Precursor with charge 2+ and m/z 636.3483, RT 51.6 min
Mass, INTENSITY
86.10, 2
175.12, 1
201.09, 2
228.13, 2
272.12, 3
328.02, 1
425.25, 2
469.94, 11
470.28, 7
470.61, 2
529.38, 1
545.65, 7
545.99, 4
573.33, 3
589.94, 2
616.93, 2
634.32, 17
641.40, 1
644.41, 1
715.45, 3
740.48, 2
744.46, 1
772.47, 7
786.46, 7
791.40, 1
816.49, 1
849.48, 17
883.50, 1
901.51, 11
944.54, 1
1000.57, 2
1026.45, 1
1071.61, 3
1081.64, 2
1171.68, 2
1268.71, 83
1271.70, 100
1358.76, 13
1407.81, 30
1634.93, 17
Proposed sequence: AEAVEGADKLLR
Probability: 0.90
Runners-up: none in contention
Modified residues: none
Calculated monoisotopic mass: 1270.6881 Da
Explained intensity: 36%
Bond coverage: 8 of 11
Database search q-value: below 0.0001
Order not shown by the fragments: A1-E2, K9-L11
Fragment assignments: 86.10 is immonium L/I; 175.12 is y1; 201.09 is b2; 272.12 is b3; 529.38 is y4; 644.41 is y5; 715.45 is y6; 772.47 is y7; 883.50 is y8-18; 901.51 is y8; 1000.57 is y9; 1071.61 is y10; 1271.70 is precursor

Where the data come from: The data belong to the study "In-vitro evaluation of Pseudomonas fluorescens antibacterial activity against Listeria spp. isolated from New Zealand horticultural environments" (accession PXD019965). Species of origin: Pseudomonas fluorescens. Conditions of this sample: material: cells; medium: BHI broth; time: 24 h growth; extract: whole-cell lysate, tryptic digest. For digestion, trypsin was used. Acquisition was done on TripleTOF 6600.